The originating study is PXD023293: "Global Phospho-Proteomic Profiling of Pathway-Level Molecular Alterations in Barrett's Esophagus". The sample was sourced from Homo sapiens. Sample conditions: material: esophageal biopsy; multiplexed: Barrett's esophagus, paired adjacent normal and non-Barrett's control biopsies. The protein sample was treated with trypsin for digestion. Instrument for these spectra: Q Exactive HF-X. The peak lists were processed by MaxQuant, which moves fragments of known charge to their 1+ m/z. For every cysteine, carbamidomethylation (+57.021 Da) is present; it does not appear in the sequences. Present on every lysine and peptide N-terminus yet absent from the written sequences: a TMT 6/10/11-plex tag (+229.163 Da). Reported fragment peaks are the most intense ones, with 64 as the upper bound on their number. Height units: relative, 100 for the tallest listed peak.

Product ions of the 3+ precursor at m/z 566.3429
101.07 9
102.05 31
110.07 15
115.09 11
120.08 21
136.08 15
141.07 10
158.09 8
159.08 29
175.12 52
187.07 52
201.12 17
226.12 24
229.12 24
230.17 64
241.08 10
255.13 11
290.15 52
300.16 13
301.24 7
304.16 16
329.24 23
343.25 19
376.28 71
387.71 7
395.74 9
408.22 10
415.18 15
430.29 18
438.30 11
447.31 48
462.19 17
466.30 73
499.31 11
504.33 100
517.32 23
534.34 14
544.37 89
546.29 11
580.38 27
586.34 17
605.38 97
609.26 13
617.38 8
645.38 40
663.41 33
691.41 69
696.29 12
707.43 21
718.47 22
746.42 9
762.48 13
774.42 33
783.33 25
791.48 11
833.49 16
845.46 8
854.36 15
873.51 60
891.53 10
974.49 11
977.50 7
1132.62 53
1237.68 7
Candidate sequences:
#1 VHPQVTVYPAK, probability 0.99
PTMs: only the fixed ones | Chemical formula: C74[13C]8H131N17[15N]2O19 | Theoretical neutral mass: 1696.0078 Da | Share of listed intensity explained: 38% | Bond coverage: 9 of 10 | Protein's organism: Homo sapiens | Residues the ladder does not order: P3-Q4
Fragment ions: 544.37 = y3, 466.30 = b2, 376.28 = y1, 691.41 = b4, 230.17 = intact tag, 873.51 = b6-H2O, 447.31 = y2, 663.41 = a4, 329.24 = b1, 707.43 = y4, 430.29 = y2-NH3, 110.07 = imm H, 136.08 = imm Y, 438.30 = a2, 891.53 = b6, 395.74 = b5^2+, 101.07 = imm Q, 301.24 = a1